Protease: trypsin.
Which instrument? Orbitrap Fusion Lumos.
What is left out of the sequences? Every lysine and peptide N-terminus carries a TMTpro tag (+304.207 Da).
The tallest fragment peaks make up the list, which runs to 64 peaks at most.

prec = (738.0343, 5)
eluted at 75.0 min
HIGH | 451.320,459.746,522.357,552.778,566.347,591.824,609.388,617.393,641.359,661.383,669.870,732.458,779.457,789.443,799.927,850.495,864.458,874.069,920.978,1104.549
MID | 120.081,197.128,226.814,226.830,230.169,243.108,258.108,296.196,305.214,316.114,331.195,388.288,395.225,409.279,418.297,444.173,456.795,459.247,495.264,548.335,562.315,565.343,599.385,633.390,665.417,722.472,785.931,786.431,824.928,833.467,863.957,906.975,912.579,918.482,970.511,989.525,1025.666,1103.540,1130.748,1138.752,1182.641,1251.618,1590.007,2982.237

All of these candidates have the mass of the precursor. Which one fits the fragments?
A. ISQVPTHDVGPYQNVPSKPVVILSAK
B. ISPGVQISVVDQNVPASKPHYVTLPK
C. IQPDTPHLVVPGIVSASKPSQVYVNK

Final answer: A, ISQVPTHDVGPYQNVPSKPVVILSAK. Matched b and y fragment ions: 17 for A, 2 for B and 2 for C.

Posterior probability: 99%
Fragment ions:
b10 2+: 669.870
y11 2+: 874.069
y1: 451.320
y3: 609.388
b14 2+: 920.978
b12 2+: 799.927
y2: 522.357
b8 2+: 591.824
b4: 732.458
internal PSK: 617.393
b13 2+ iso1: 864.458
b9 2+: 641.359
b3: 633.390
y4: 722.472
b13 2+: 863.957
b15 2+: 970.511
internal PSKPVV: 912.579
cleaved tag: 305.214
y3-H2O 2+: 296.196
internal PSK-H2O: 599.385
y8: 1130.748
internal VP: 197.128
b1: 418.297
y5-H2O 2+: 409.279
internal QN: 243.108
b8: 1182.641
Looks chimeric with: EAGVQEADFLANVDK (3+, m/z 738.73): b3 562.315, y2 566.347, b4 661.383, y3 665.417, y4 779.457, b5 789.443, y5 850.495, b6 918.482, b7 989.525, b8 1104.549, b9 1251.618